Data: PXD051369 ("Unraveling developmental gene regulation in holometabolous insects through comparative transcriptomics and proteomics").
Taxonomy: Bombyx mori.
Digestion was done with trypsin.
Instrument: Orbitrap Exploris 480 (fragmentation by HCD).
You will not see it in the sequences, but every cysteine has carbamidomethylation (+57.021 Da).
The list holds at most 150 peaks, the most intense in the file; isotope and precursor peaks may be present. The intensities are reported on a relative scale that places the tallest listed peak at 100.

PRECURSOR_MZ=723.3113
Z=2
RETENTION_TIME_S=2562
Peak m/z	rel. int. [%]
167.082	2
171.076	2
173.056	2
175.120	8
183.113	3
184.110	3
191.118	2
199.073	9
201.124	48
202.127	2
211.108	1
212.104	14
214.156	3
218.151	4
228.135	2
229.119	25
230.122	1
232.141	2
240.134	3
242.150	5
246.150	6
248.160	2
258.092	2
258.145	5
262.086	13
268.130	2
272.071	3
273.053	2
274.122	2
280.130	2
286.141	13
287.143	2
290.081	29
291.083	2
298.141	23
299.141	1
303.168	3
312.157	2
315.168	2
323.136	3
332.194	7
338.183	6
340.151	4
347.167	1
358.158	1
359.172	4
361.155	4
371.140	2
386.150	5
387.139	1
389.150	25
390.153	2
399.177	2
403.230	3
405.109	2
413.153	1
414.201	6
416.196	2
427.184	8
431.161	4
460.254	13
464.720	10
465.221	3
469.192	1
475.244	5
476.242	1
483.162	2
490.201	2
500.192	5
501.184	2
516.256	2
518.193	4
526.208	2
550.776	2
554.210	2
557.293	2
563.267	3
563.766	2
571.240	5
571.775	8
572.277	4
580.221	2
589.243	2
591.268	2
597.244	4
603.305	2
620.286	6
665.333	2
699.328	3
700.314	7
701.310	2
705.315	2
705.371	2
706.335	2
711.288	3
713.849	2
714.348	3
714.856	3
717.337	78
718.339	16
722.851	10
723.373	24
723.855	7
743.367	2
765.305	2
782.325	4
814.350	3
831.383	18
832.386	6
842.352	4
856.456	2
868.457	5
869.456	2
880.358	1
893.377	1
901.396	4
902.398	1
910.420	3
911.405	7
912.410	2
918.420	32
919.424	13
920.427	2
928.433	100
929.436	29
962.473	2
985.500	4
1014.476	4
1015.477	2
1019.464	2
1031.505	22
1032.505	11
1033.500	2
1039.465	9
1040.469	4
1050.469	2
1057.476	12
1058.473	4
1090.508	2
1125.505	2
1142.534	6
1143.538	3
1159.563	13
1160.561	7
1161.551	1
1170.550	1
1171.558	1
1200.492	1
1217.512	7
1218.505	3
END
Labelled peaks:
* 218.151 = y2 +AK
* 332.194 = y3 +N
* 403.230 = y4 +A
* 460.254 = y5 +G
* 620.286 = y6 +C
* 717.337 = y7 +P
* 359.172 = y7^2
* 831.383 = y8 +N
* 416.196 = y8^2
* 928.433 = y9 +P
* 464.720 = y9^2
* 1057.476 = y10 +E
* 1217.512 = y11 +C
* 229.119 = b2 +DL
* 389.150 = b3 +C
* 518.193 = b4 +E
* 315.168 = y3-17
* 700.314 = y7-17
* 814.350 = y8-17
* 911.405 = y9-17
* 1039.465 = y10-18
* 1200.492 = y11-17
* 211.108 = b2-18
* 371.140 = b3-18
* 201.124 = a2
* 361.155 = a3
* 490.201 = a4
* 184.110 = int. PN-28
* 212.104 = int. PN
* 258.092 = int. PC
* 262.086 = int. CE-28
* 272.071 = int. CE-18
* 274.122 = int. LC
* 290.081 = int. CE
* 386.150 = int. PCGA
* 500.192 = int. PCGAN
* 526.208 = int. PNPCG
* 597.244 = int. PNPCGA
* 202.127 = a2 iso1
* 230.122 = b2 iso1
* 291.083 = int. CE iso1
* 390.153 = b3 iso1
* 465.221 = y9^2 iso1
* 718.339 = y7 iso1
* 832.386 = y8 iso1
* 912.410 = y9-17 iso1
* 929.436 = y9 iso1
* 1040.469 = y10-18 iso1
* 1058.473 = y10 iso1
* 1218.505 = y11 iso1
Top candidate: DLCEPNPCGANAK
Conf.: very strong, 99%
PTMs: only the fixed ones | Chemical formula: C57H92N18O22S2 | Monoisotopic mass: 1444.6075 Da | Error: +0.4 ppm | Protein: Bm8 interacting protein 2d-4 (100500751, D5MTP5) | Position in protein: 310-322 | Organism: Bombyx mori
Probable co-eluting peptide: DGIQLSNNQHYR/2 at m/z 722.85, with b2 173.056, y1 175.120, b3 286.141, y2 338.183, b4 414.201, y3 475.244, y4 603.305, y7 918.420, y8 1031.505, y9 1159.563